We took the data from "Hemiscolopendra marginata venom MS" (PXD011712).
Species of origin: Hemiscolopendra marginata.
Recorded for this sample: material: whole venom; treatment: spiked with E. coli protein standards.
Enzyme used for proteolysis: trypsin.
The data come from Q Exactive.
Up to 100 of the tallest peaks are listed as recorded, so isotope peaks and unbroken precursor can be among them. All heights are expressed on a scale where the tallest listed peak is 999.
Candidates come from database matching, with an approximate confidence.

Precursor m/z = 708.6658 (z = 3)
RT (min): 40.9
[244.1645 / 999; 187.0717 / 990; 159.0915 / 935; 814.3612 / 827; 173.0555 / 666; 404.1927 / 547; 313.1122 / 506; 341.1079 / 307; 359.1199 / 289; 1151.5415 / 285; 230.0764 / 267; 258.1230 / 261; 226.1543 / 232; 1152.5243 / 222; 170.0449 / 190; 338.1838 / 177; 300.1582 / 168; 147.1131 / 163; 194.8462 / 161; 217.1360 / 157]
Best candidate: GDGEIMAWISHIHC[Carbamidomethyl]IC[Carbamidomethyl]PK (prob. 90%)
Modified residues: carbamidomethylation on C14 and carbamidomethylation on C16 | Elemental formula: C92H142N26O26S3 | Mass error: +0.2 ppm | Matched intensity: 83% | Cleavages seen: 8 of 17 | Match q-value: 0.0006 | Protein match: SLPTX11 (A0A646QDL6) | Protein positions: 127-144 | Precursor neutral mass: 2122.976 Da | Residues whose order the peaks leave open: G1-D2, I5-I9, S10-I12, H13-I15
Assigned peaks:
  147.1131 y1
  244.1645 y2
  404.1927 y3
  814.3612 y6
  1151.5415 y9
  173.0555 b2
  230.0764 b3
  359.1199 b4
  226.1543 y2-H2O
  341.1079 b4-H2O
  187.0717 int. GE
  258.1230 int. AW
  338.1838 int. ISH
  159.0915 imm(W)